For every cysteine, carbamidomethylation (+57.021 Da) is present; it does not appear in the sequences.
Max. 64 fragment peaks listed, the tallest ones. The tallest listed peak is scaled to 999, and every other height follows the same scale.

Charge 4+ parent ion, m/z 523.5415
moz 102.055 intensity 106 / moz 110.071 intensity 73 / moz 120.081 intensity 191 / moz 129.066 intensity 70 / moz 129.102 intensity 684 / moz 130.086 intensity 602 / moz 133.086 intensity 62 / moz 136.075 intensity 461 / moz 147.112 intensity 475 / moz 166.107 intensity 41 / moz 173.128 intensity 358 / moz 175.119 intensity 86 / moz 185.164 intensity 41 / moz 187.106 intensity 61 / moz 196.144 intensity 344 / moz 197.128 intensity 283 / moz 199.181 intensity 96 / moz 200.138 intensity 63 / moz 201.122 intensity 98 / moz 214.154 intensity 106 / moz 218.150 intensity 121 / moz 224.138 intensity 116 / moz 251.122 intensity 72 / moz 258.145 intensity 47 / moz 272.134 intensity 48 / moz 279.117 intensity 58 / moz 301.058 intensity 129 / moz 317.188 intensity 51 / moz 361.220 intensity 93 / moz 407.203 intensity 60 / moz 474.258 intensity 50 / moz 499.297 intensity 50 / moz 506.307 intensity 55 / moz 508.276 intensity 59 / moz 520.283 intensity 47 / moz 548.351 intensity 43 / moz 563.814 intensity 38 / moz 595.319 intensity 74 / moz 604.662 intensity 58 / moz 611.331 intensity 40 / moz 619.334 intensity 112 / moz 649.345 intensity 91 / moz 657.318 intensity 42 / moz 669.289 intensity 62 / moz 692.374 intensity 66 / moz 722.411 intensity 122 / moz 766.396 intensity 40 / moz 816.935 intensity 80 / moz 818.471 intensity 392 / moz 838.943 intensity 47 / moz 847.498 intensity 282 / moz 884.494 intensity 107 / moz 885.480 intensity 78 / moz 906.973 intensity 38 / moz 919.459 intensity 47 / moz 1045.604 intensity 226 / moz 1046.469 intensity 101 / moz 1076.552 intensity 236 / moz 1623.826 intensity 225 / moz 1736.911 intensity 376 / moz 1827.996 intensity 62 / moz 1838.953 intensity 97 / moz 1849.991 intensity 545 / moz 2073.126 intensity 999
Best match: QLLIRDYLEELRETTAK (99%)
PTMs: none
Elemental formula: C92H155N25O30
Calculated monoisotopic mass: 2090.1372 Da
Error: -0.1 ppm
Matched intensity: 52%
Bond coverage: 9 of 16
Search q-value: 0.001
Source protein: Septin (DASC09_051710, A0AAV5QTF7)
Neutral mass: 2090.137 Da
Order taken from the database: Q1-L2, R5-Y7, L11-T15
Assigned peaks: 102.055: imm(E), 129.102: y1-H2O, 130.086: y1-NH3, 136.075: imm(Y), 147.112: y1, 200.138: y2-H2O, 201.122: y2-NH3, 214.154: a2, 218.150: y2, 224.138: b2-H2O, 272.134: int(RD), 361.220: b6-H2O²⁺, 474.258: y8²⁺, 499.297: b8-H2O²⁺, 563.814: b9-H2O²⁺, 595.319: y10²⁺, 722.411: b6-NH3, 818.471: y7, 884.494: b7-H2O, 885.480: b7-NH3, 1076.552: y9, 1623.826: y13, 1736.911: y14, 1849.991: y15

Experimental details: Sampled organism(s): Saccharomycopsis capsularis. Conditions of this sample: strain: NRRL Y-17639; genotype: tRNA-Leu(CAG) deletion; material: cells; treatment: sporulation condition; medium: YM agar; time: 24 days at 25 °C. Cleaved with trypsin. MS/MS acquired on Q Exactive. Fragments with a clear isotope pattern were recalculated as singly charged ions.